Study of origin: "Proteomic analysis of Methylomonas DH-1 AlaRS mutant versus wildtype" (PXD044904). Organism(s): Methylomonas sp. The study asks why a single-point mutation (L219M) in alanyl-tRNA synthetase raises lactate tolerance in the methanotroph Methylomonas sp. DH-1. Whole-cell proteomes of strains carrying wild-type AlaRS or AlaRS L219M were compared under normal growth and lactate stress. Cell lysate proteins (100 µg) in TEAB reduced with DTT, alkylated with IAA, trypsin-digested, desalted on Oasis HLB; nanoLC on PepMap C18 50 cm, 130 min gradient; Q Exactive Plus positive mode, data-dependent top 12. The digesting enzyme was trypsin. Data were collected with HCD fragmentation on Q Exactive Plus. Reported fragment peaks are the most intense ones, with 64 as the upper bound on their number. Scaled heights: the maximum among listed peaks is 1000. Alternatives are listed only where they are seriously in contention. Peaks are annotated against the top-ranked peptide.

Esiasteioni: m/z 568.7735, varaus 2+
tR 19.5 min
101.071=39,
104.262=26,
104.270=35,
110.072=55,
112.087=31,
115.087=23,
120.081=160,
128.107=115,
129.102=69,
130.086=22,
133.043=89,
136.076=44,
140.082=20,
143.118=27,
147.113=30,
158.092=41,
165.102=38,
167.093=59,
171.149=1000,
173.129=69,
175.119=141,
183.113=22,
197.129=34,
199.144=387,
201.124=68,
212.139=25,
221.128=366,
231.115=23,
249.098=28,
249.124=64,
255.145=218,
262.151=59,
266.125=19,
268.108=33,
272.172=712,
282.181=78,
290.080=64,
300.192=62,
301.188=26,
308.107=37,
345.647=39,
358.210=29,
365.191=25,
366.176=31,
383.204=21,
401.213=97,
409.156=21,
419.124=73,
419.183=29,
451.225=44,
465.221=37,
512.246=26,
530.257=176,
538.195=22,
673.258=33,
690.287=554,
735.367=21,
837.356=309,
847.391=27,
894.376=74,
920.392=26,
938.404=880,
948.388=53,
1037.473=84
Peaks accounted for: 171.15 [a(2)], 938.40 [y(7)], 272.17 [y(2)], 690.29 [y(5)], 199.14 [b(2)], 221.13 [internal TF-CO], 837.36 [y(6)], 255.15 [y(2)-NH3], 530.26 [y(4)], 120.08 [immonium F], 175.12 [y(1)], 401.21 [y(3)], 133.04 [immonium C(cam)], 1037.47 [y(8)], 282.18 [b(3)-H2O], 419.12 [internal C[+57.0215]EE], 173.13 [internal VT-CO], 201.12 [internal VT], 290.08 [internal C[+57.0215]E], 249.12 [internal TF], 300.19 [b(3)], 158.09 [y(1)-NH3], 345.65 [y(5)^2], 308.11 [internal FC[+57.0215]], 673.26 [y(5)-NH3], 112.09 [immonium R-NH3], 419.18 [y(6)^2], 920.39 [y(7)-H2O], 512.25 [y(4)-H2O], 231.12 [internal TF-H2O], 183.11 [internal VT-H2O], 538.20 [internal TFC[+57.0215]E], 383.20 [y(3)-H2O], 409.16 [internal TFC[+57.0215]]
Leading candidate: VVTFC[+57.0215]EEPR - confident, 99%
PTMs: carbamidomethylation on C5 | Chemical formula: C49H77N13O16S | Calculated mass: 1135.5332 Da | Cleavages seen: 8 of 8 | Neutral mass: 1135.532 Da